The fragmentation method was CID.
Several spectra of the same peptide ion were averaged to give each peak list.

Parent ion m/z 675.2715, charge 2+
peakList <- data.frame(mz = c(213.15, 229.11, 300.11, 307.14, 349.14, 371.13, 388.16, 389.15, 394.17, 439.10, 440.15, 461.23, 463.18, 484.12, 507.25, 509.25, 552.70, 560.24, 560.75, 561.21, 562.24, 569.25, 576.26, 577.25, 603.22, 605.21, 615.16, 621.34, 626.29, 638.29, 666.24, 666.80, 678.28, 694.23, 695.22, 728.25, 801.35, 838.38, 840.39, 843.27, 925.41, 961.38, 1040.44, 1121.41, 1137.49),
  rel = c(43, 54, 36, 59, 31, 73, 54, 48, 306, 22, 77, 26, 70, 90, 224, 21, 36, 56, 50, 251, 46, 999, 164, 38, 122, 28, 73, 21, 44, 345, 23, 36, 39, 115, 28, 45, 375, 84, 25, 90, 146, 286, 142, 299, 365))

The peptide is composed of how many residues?
10 amino acid residues.

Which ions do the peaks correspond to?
{"y6": 801.35, "y5": 638.29, "y3": 394.17, "y8": 1121.41, "y7": 961.38, "y8++": 561.21, "y4": 507.25, "b5-H2O": 694.23, "int C(cam)C(cam)Y": 484.12, "b6": 843.27, "b3-H2O": 371.13, "int C(cam)C(cam)YM": 615.16, "y2": 307.14, "b2": 229.11, "b3": 389.15}

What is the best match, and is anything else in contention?
EVC(cam)C(cam)YMISC(cam)K 0.99

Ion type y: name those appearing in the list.
y2, y3, y4, y5, y6, y7 and y8.